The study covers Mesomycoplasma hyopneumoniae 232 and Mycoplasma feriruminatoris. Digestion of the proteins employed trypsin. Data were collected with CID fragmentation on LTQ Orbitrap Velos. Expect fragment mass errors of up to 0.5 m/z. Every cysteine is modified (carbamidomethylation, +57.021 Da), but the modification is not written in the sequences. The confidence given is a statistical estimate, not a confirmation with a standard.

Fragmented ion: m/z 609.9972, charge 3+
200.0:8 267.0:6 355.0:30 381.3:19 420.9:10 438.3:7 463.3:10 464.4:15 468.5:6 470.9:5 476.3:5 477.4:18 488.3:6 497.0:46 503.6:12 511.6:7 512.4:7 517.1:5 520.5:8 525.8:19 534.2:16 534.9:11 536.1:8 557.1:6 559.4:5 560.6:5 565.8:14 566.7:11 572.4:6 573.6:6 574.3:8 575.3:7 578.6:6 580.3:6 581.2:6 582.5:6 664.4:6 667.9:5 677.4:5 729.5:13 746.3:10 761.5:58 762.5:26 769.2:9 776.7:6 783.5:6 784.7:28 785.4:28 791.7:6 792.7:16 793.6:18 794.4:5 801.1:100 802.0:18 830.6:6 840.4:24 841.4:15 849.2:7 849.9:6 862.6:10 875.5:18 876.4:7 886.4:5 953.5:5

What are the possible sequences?
NISM(ox)HVAALNPQYILK
Probability correct: 99%

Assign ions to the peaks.
664.4 → y5
761.5 → y6
381.3 → y6^2
875.5 → y7
565.8 → y10^2
801.1 → y14^2
840.4 → b8
420.9 → b8^2
953.5 → b9
477.4 → b9^2
534.2 → b10^2
784.7 → b14^2
581.2 → b5-H2O
762.5 → y6+i
876.4 → y7+i

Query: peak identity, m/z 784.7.
For m/z 784.7, the assignment is b14^2: the first 14 residues (NISMHVAALNPQYI), charge 2+.

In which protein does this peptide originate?
Elongation factor Ts (tsf, Q601Z2, Mesomycoplasma hyopneumoniae), residues 180 to 195.

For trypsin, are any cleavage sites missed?
There are none.

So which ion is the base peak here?
m/z 801.1 represents y14^2, namely the last 14 residues (SMHVAALNPQYILK), charge 2+.